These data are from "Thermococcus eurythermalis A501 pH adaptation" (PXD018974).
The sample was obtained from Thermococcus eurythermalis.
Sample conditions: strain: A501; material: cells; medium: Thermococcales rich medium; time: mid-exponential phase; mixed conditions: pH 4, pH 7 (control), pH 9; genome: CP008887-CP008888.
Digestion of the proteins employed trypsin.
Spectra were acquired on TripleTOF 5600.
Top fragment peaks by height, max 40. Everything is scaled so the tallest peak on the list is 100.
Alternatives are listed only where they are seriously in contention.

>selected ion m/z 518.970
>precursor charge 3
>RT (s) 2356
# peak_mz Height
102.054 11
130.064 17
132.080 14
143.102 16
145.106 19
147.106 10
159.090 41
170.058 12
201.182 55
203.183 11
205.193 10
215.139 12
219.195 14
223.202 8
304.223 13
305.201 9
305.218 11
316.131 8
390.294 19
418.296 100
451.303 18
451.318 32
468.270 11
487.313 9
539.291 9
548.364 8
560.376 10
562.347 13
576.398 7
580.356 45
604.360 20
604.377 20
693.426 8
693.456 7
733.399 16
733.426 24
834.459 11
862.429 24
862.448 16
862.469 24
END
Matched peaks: immonium E (102.054) | immonium W (159.090) | tag ion (305.218) | int(WE) (316.131) | a1 (390.294) | b1 (418.296) | y1 (451.318) | y2-H2O (562.347) | a2 (576.398) | y2 (580.356) | b2 (604.377) | y3 (693.456) | b3 (733.426) | a4 (834.459) | b4 (862.469)
Likeliest peptide: [+304.2054]-LWEEIEK[+304.2054] [firm]
PTMs: an iTRAQ 8-plex tag on the N-terminus and an iTRAQ 8-plex tag on K7 | Monoisotopic mass: 1553.8915 Da | Bond coverage: 6 of 6 | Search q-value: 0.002 | From protein: Coenzyme A biosynthesis bifunctional protein CoaBC (coaBC, A0A097QVM4) | Position in protein: 395-401 | Organism: Thermococcus eurythermalis | Observed mass: 1553.888 Da | Order not shown by the fragments: none